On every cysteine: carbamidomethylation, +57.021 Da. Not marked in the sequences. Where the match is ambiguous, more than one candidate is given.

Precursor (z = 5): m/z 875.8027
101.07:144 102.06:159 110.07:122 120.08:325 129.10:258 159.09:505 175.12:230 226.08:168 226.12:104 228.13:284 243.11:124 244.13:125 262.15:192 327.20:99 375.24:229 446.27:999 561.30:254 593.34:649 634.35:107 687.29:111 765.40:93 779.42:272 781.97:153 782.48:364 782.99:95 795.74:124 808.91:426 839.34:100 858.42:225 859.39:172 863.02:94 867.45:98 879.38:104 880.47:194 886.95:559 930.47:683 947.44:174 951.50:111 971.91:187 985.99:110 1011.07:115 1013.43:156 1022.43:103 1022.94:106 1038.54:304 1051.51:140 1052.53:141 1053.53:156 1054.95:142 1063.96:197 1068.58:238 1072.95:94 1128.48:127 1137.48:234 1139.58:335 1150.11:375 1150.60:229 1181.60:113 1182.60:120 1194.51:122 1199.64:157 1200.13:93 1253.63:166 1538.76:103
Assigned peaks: y1 (175.12), y2 (262.15), y3 (375.24), y4 (446.27), y5 (593.34), y6 (779.42), y7 (880.47), y8 (951.50), y9 (1038.54), y10 (1139.58), y13^2 (765.40), y14^2 (808.91), y16^2 (886.95), y17^2 (930.47), y19^2 (1051.51), b6 (687.29), b16^2 (971.91), b17^2 (1022.43), b19^2 (1137.48), b20^2 (1194.51), y18-NH3^2 (985.99), b17-H2O^2 (1013.43), b18-H2O^2 (1063.96), b19-H2O^2 (1128.48), int. NQ (243.11), int. DK (244.13), immonium Q (101.07), immonium E (102.06), immonium H (110.07), immonium F (120.08), immonium W (159.09)
Interpretation: MTVAHM[+15.9949]WFDNQIHEADTTENQSGVSFDKTSATWFALSR
ID confidence: toss-up, 50%
Other contenders: M[+15.9949]TVAHMWFDNQIHEADTTENQSGVSFDKTSATWFALSR - toss-up, 45%
Localization is not certain.
From protein: Sodium/potassium-transporting ATPase subunit alpha-1 (Atp1a1, Q8VDN2)
Position in protein: 386-423
Species: Mus musculus
Measured neutral mass: 4373.977 Da

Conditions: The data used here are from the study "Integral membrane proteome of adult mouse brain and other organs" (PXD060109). The sample was sourced from Mus musculus. Conditions of this sample: genotype: wild type; material: kidney; extract: integral membrane fraction (carbonate-extracted); time: adult. Peptides were generated by digestion with trypsin.